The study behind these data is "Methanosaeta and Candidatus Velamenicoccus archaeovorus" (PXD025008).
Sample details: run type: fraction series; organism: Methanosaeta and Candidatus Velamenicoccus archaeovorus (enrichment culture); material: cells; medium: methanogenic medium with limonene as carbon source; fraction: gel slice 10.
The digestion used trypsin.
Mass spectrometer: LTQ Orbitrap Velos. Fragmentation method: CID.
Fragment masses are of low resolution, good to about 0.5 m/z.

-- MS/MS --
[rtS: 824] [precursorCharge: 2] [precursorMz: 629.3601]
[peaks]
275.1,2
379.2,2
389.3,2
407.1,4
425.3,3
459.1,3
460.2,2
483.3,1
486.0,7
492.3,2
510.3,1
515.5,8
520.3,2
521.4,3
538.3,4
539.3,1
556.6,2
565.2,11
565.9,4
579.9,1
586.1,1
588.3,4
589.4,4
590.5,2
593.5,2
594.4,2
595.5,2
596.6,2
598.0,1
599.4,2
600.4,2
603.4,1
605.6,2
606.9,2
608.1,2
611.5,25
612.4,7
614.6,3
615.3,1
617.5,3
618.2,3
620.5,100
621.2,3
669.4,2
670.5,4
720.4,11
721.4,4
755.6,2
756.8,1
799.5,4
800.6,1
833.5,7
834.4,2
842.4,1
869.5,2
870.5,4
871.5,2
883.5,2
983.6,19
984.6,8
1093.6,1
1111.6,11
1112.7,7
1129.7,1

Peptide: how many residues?
Residue count: 11.

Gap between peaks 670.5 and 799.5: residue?
The two peaks differ by 129.0; this matches glutamate (E), residue mass 129.0.

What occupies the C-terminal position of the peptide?
It is lysine (K).

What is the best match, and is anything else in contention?
VEAVRDEALKK - very strong

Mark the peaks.
620.5 is prec-H2O^2, 983.6 is b9, 1111.6 is b10, 515.5 is y9^2, 984.6 is b9 isotope, 1112.7 is b10 isotope, 870.5 is b8, 588.3 is y5, 670.5 is b6, 799.5 is b7, 538.3 is b5-NH3, 871.5 is b8 isotope, 539.3 is b5-NH3 isotope, 800.6 is b7 isotope